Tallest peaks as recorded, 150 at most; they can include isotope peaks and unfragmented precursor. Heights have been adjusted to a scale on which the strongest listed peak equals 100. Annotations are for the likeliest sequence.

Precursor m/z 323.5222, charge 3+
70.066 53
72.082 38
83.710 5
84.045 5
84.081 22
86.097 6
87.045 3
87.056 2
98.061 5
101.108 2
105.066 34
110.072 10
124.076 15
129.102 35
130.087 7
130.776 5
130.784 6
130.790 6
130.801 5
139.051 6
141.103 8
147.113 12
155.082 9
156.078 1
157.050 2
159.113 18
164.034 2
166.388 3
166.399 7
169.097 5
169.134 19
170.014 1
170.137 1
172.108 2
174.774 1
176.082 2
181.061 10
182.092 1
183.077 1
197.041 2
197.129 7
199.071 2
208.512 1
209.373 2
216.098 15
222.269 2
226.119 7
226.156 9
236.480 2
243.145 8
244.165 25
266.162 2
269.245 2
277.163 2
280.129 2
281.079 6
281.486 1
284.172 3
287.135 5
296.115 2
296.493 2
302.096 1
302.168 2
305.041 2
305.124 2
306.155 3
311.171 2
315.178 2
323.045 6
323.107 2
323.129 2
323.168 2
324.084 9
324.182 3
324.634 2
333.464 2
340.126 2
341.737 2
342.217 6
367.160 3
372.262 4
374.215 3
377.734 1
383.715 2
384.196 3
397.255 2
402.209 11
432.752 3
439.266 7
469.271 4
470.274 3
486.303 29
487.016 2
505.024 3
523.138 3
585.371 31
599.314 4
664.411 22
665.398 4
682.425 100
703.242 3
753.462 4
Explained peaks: imm(P) (70.066); imm(V) (72.082); imm(Q-17) (84.045); imm(K-17) (84.081); imm(N) (87.056); imm(K) (101.108); y1-18 (129.102); y1-17 (130.087); int(AP-28) (141.103); y1 (147.113); int(AP) (169.097); int(PV-28) (169.134); int(PV-28) isotope (170.137); int(PV) (197.129); b2-17 (199.071); b2 (216.098); y2-18 (226.156); int(NK) (243.145); y2 (244.165); b3 (287.135); int(PVN) (311.171); b4-17 (367.160); y3 (372.262); y8-17^2 (432.752); int(PVNK) (439.266); y4 (486.303); y5 (585.371); y6-17 (665.398); y6 (682.425); y7 (753.462)
Peptide call: SQAPVNKPK
Certainty: 99%
Alternative assignments: n/a
Elemental formula: C42H73N13O13
Calculated monoisotopic mass: 967.5451 Da
Share of listed intensity explained: 59%
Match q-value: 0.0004
Organism: Homo sapiens
Residues the ladder does not order: S1-Q2

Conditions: Sample from Homo sapiens. Sample conditions: material: ovarian tumor tissue; clinical group: high-grade serous ovarian carcinoma; extract: MHC class I immunoprecipitated peptides (W6/32). Measurement was carried out with no protease digestion. The instrument was Q Exactive HF.